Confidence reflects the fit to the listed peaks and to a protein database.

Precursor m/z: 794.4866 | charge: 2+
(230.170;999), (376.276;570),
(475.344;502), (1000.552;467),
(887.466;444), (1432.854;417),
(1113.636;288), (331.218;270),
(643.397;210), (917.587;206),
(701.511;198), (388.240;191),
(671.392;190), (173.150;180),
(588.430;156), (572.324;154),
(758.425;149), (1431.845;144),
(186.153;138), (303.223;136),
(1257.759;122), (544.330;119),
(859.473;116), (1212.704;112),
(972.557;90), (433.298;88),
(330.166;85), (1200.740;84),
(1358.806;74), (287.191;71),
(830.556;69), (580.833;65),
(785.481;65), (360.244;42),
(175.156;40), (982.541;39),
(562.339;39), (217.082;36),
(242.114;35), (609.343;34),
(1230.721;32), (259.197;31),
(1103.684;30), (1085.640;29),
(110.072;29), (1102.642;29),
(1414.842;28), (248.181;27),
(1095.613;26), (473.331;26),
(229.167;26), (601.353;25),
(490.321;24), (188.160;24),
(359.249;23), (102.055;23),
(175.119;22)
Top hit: [TMT6plex]-TGPSVSELIVK[TMT6plex]
Reliability: confident
Monoisotopic mass: 1586.9649 Da
Precursor error: -3.9 ppm
Explained intensity: 79%
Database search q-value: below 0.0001
Taxon: Danio rerio
Stretches of unproven order: none
Interpreted peaks: 376.276: y1 +K[TMT6plex] | 475.344: y2 +V | 588.430: y3 +I | 701.511: y4 +L | 830.556: y5 +E | 917.587: y6 +S | 1103.684: y8 +SV | 1200.740: y9 +P | 1257.759: y10 +G | 331.218: b1 +[TMT6plex]-T | 388.240: b2 +G | 572.324: b4 +PS | 671.392: b5 +V | 758.425: b6 +S | 887.466: b7 +E | 1000.552: b8 +L | 1113.636: b9 +I | 1212.704: b10 +V | 359.249: y1-NH3 | 982.541: b8-H2O | 303.223: a1 | 360.244: a2 | 544.330: a4 | 643.397: a5 | 859.473: a7 | 972.557: a8 | 1085.640: a9 | 785.481: parent-H2O 2+ | 217.082: int SE | 242.114: int GPS | 330.166: int SEL | 102.055: imm. E | 230.170: tag ion

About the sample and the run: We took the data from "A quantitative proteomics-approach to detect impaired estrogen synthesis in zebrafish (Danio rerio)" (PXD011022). Material from Danio rerio was analysed. Tissue homogenized in urea/thiourea/CHAPS/TEAB; TCEP reduction, iodoacetamide alkylation, overnight trypsin digestion; TMT-6plex labelling and pooling; nanoLC gradient 5–95% acetonitrile, data-dependent acquisition on Q Exactive. Sample details: material: testis; time: 21 days exposure. Digestion of the proteins employed trypsin. For these measurements the instrument was Q Exactive.